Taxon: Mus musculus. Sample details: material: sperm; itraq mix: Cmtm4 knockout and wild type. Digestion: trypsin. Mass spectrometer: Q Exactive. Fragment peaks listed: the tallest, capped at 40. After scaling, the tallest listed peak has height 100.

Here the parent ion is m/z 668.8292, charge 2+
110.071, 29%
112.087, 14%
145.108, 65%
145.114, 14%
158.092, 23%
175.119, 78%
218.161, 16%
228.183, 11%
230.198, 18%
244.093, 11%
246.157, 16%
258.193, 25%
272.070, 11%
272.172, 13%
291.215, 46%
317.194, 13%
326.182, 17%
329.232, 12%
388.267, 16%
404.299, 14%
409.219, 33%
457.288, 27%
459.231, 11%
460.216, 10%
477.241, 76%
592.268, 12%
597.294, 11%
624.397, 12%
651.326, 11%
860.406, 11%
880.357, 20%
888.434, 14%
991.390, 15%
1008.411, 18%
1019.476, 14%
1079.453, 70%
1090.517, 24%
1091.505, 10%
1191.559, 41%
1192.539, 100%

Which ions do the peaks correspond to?
112.087: imm(R-NH3)
145.108: tag ion
158.092: y1-NH3
175.119: y1
230.198: a1
244.093: internal QD
258.193: b1
329.232: b2
457.288: b3
459.231: y4-H2O
460.216: y4-NH3
477.241: y4
592.268: y5
860.406: b6
880.357: y7
991.390: y8-NH3
1008.411: y8
1079.453: y9

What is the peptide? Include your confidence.
(+144.10)-LAQC(+57.02)QDQSSR
Confidence: 0.90
Also possible: none close

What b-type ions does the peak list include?
b1, b2, b3 and b6.

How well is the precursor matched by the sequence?
The calculated value is m/z 668.8234, and the resulting error is +8.6 ppm.

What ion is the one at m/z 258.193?
You are looking at b1 at m/z 258.193, which corresponds to the first residue (L), charge 1+.